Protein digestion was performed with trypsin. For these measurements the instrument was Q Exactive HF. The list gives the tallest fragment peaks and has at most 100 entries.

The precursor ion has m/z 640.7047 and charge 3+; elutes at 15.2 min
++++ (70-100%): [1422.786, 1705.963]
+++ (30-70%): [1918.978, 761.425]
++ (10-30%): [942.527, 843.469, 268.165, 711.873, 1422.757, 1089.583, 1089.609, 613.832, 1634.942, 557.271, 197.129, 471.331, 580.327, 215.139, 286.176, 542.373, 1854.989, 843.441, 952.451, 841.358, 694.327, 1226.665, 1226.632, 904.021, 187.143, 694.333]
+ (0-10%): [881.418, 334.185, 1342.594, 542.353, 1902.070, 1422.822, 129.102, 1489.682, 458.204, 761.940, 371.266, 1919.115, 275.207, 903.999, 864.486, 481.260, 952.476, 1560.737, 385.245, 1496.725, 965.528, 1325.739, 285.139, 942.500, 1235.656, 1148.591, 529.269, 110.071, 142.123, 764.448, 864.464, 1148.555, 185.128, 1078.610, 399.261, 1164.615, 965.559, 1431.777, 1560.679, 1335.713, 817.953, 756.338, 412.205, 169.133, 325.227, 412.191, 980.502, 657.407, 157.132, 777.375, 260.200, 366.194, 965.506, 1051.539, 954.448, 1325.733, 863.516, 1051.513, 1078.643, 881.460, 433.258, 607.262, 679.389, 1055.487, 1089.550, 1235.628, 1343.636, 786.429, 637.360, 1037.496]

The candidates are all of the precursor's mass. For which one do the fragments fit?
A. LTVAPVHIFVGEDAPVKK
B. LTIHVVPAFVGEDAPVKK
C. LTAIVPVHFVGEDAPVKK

LTAIVPVHFVGEDAPVKK, listed as C. Matched b and y ions: 11 for A, 10 for B and 19 for C.

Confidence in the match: very strong, 99%
Ions assigned:
110.07: imm(H)
129.10: y1-H2O
157.13: AI-CO internal
185.13: AI internal
187.14: a2
197.13: b2-H2O
215.14: b2
268.17: b3-H2O
275.21: y2
286.18: b3
371.27: a4
385.25: TAIV internal
399.26: b4
433.26: VPVH internal
471.33: y4
481.26: PVHF internal
542.37: y5
580.33: PVHFV internal
613.83: y11++
761.43: y14++
786.43: y7
817.95: y15++
843.47: y8
904.00: y17++
942.53: y9
1089.58: y10
1226.67: y11
1325.73: y12
1422.79: y13
1431.78: b14-H2O
1634.94: y15
1705.96: y16